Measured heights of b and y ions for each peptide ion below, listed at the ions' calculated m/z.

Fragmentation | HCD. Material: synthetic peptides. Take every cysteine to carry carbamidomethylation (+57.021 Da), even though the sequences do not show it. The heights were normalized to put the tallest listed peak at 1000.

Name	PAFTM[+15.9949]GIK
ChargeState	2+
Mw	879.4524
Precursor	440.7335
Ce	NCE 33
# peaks
'147.113' '618' y1
'169.097' '971' b2
'260.197' '131' y2
'316.166' '122' b3
'317.218' '208' y3
'417.213' '72' b4
'464.254' '154' y4
'565.301' '247' y5
'621.270' '95' b6
'712.370' '915' y6
'783.407' '1000' y7

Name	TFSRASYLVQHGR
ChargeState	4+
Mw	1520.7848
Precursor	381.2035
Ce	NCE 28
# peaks
'175.119' '219' y1
'185.103' '160' y3(2+)
'232.140' '263' y2
'246.632' '18' b4(2+)
'249.123' '74' b2
'298.667' '154' y5(2+)
'355.209' '74' y6(2+)
'369.199' '771' y3
'425.230' '613' y11(3+)
'430.891' '83' b11(3+)
'436.741' '20' y7(2+)
'474.253' '405' y12(3+)
'497.258' '1000' y4
'515.775' '21' y9(2+)
'596.326' '491' y5
'637.342' '27' y11(2+)
'645.833' '52' b11(2+)
'709.410' '59' y6
'813.389' '47' b7
'926.473' '46' b8

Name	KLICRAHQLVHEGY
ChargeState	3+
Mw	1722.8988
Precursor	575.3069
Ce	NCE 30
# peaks
'182.081' '613' y1
'239.103' '194' y2
'242.186' '100' b2
'368.145' '119' y3
'440.253' '205' b7(2+)
'504.282' '142' b8(2+)
'505.204' '367' y4
'560.824' '299' b9(2+)
'604.273' '111' y5
'610.358' '526' b10(2+)
'678.888' '667' b11(2+)
'685.325' '278' y11(2+)
'717.357' '93' y6
'741.867' '1000' y12(2+)
'743.409' '148' b12(2+)
'771.920' '94' b13(2+)
'798.409' '938' y13(2+)
'879.498' '69' b7
'1219.709' '74' b10

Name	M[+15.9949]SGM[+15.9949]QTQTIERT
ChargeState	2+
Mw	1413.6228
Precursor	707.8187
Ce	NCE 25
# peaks
'120.066' '5' y1
'235.075' '608' b2
'276.167' '595' y2
'292.096' '189' b3
'405.209' '1000' y3
'439.132' '317' b4
'488.757' '30' y8(2+)
'518.293' '420' y4
'562.274' '72' y9(2+)
'567.190' '191' b5
'590.785' '146' y10(2+)
'619.341' '623' y5
'634.301' '76' y11(2+)
'648.290' '615' b11(2+)
'668.238' '108' b6
'747.400' '334' y6
'796.296' '85' b7
'848.447' '312' y7
'897.344' '45' b8
'976.506' '211' y8
'1010.428' '73' b9
'1123.541' '73' y9
'1139.471' '48' b10
'1180.563' '167' y10
'1267.595' '54' y11

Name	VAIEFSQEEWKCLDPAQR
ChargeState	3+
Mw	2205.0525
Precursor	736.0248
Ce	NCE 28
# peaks
'171.113' '448' b2
'175.119' '53' y1
'236.137' '20' y4(2+)
'284.197' '168' b3
'293.651' '7' y5(2+)
'303.178' '14' y2
'374.215' '12' y3
'413.239' '108' b4
'430.208' '12' y7(2+)
'471.267' '1000' y4
'494.256' '48' y8(2+)
'586.294' '118' y5
'587.295' '88' y9(2+)
'647.340' '7' b6
'651.817' '29' y10(2+)
'674.333' '9' b11(2+)
'699.378' '57' y6
'716.338' '73' y11(2+)
'754.348' '9' b12(2+)
'775.398' '8' b7
'780.367' '79' y12(2+)
'823.883' '387' y13(2+)
'859.409' '168' y7
'868.403' '15' b14(2+)
'897.417' '763' y14(2+)
'961.939' '752' y15(2+)
'987.504' '64' y8
'1018.481' '424' y16(2+)
'1053.999' '218' y17(2+)
'1173.583' '43' y9
'1302.626' '25' y10
'1431.669' '14' y11

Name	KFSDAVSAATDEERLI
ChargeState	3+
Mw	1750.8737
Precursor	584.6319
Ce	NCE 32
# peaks
'132.102' '249' y1
'245.186' '68' y2
'276.171' '61' b2
'324.671' '30' b6(2+)
'363.203' '42' b3
'368.187' '139' b7(2+)
'387.703' '33' y6(2+)
'401.287' '235' y3
'403.706' '28' b8(2+)
'438.227' '127' y7(2+)
'439.224' '31' b9(2+)
'473.746' '24' y8(2+)
'478.230' '147' b4
'489.748' '79' b10(2+)
'530.330' '589' y4
'549.267' '573' b5
'648.335' '472' b6
'659.372' '747' y5
'735.367' '327' b7
'754.355' '193' b14(2+)
'774.399' '1000' y6
'806.404' '563' b8
'810.897' '60' b15(2+)
'875.447' '854' y7
'877.441' '299' b9
'946.484' '299' y8
'978.489' '26' b10
'1017.521' '62' y9
'1093.516' '23' b11
'1104.553' '74' y10

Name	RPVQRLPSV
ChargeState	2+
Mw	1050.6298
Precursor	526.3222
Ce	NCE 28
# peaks
'118.086' '87' y1
'302.171' '443' y3
'319.198' '263' b5(2+)
'353.230' '58' b3
'375.740' '276' b6(2+)
'448.272' '195' y8(2+)
'467.783' '231' b8(2+)
'699.415' '68' y6
'895.536' '1000' y8

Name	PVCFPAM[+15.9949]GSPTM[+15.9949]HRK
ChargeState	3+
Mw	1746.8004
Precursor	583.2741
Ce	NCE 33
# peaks
'147.113' '261' y1
'197.128' '671' b2
'357.159' '571' b3
'393.208' '320' y6(2+)
'440.273' '128' y3
'465.235' '74' y8(2+)
'504.228' '335' b4
'538.752' '85' y9(2+)
'574.271' '248' y10(2+)
'587.308' '232' y4
'622.797' '1000' y11(2+)
'672.317' '563' b6
'776.347' '686' y13(2+)
'785.409' '750' y6
'825.881' '246' y14(2+)
'872.441' '146' y7
'929.462' '274' y8
'1244.587' '154' y11

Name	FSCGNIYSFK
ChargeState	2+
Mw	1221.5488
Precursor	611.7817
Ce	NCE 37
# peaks
'147.113' '477' y1
'235.108' '300' b2
'294.181' '502' y2
'381.213' '884' y3
'395.138' '20' b3
'452.160' '25' b4
'494.731' '23' y8(2+)
'544.277' '1000' y4
'566.203' '26' b5
'657.361' '285' y5
'679.287' '15' b6
'771.404' '176' y6
'828.425' '790' y7
'988.456' '403' y8
'1075.488' '355' y9

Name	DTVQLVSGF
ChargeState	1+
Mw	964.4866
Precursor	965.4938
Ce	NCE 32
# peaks
'166.086' '111' y1
'217.082' '292' b2
'223.108' '69' y2
'310.140' '129' y3
'316.150' '438' b3
'409.208' '43' y4
'444.209' '1000' b4
'557.293' '695' b5
'650.351' '18' y6
'656.361' '67' b6
'743.393' '16' b7

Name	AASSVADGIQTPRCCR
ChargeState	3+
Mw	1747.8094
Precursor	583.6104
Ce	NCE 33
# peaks
'143.081' '162' b2
'175.119' '42' y1
'230.114' '52' b3
'317.146' '20' b4
'374.671' '9' y5(2+)
'416.214' '15' b5
'425.195' '14' y6(2+)
'489.224' '39' y7(2+)
'495.180' '9' y3
'545.766' '26' y8(2+)
'574.277' '667' y9(2+)
'631.790' '368' y10(2+)
'659.299' '16' b8
'667.309' '1000' y11(2+)
'716.843' '290' y12(2+)
'748.334' '12' y5
'760.359' '244' y13(2+)
'803.875' '350' y14(2+)
'839.393' '29' y15(2+)

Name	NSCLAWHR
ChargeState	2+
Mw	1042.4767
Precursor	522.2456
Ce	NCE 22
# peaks
'175.119' '313' y1
'202.082' '323' b2
'312.178' '451' y2
'362.113' '429' b3
'421.708' '712' y6(2+)
'465.224' '889' y7(2+)
'475.197' '212' b4
'498.257' '725' y3
'546.234' '227' b5
'569.294' '1000' y4
'682.378' '683' y5
'732.313' '61' b6
'842.409' '692' y6
'869.372' '173' b7
'929.441' '56' y7

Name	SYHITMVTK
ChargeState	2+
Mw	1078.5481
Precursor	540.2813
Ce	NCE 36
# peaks
'147.113' '619' y1
'248.160' '792' y2
'251.103' '18' b2
'290.162' '66' y5(2+)
'347.229' '234' y3
'388.162' '1000' b3
'415.234' '804' y7(2+)
'478.269' '173' y4
'496.765' '66' y8(2+)
'501.246' '185' b4
'579.317' '628' y5
'602.293' '284' b5
'692.401' '627' y6
'733.334' '182' b6
'829.460' '297' y7
'832.402' '84' b7

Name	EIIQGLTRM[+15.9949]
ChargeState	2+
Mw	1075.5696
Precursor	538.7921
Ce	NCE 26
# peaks
'166.053' '90' y1
'243.134' '419' b2
'322.154' '85' y2
'356.218' '112' b3
'361.187' '162' y6(2+)
'417.729' '418' y7(2+)
'423.202' '218' y3
'456.269' '14' b8(2+)
'474.271' '15' y8(2+)
'484.277' '51' b4
'536.286' '105' y4
'541.298' '34' b5
'593.308' '1000' y5
'654.382' '9' b6
'721.366' '751' y6
'834.450' '449' y7
'911.531' '62' b8
'947.534' '8' y8